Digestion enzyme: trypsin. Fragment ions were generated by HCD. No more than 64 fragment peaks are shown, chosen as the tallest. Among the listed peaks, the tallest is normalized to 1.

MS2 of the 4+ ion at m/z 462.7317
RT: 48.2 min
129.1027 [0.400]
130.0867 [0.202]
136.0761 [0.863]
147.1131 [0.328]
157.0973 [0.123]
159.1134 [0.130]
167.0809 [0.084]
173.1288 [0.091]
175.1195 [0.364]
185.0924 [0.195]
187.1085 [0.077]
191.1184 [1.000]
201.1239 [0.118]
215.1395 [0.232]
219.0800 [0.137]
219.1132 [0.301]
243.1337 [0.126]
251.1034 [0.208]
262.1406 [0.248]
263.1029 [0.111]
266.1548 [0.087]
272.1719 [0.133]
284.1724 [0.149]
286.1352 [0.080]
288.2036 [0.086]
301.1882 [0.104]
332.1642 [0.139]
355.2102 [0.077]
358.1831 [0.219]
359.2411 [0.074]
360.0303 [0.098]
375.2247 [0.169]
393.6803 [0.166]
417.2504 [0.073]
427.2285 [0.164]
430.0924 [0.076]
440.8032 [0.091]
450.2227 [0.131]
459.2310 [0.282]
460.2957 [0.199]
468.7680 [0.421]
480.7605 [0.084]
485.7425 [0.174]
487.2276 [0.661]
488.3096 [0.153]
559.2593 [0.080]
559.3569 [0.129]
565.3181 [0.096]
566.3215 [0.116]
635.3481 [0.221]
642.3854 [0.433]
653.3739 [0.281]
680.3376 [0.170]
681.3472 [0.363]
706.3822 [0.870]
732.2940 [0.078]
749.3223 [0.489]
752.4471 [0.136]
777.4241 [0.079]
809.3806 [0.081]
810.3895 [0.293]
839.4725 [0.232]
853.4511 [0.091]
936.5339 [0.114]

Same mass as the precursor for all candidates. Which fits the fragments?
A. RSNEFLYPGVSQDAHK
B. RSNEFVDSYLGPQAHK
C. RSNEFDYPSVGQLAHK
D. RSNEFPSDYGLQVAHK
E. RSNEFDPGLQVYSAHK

C, which is RSNEFDYPSVGQLAHK. Matched b and y fragment ions: 7 for A, 6 for B, 12 for C, 7 for D and 7 for E.

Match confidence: high
Matched peaks:
| m/z | ion |
|---|---|
| 129.1027 | y1-H2O+ |
| 130.0867 | y1-NH3+ |
| 136.0761 | immonium Y |
| 147.1131 | y1+ |
| 284.1724 | y2+ |
| 355.2102 | y3+ |
| 358.1831 | b3+ |
| 459.2310 | a4+ |
| 468.7680 | y9++ |
| 487.2276 | b4+ |
| 653.3739 | y6+ |
| 681.3472 | y12++ |
| 732.2940 | b6-NH3+ |
| 749.3223 | b6+ |
| 752.4471 | y7+ |
| 839.4725 | y8+ |
| 936.5339 | y9+ |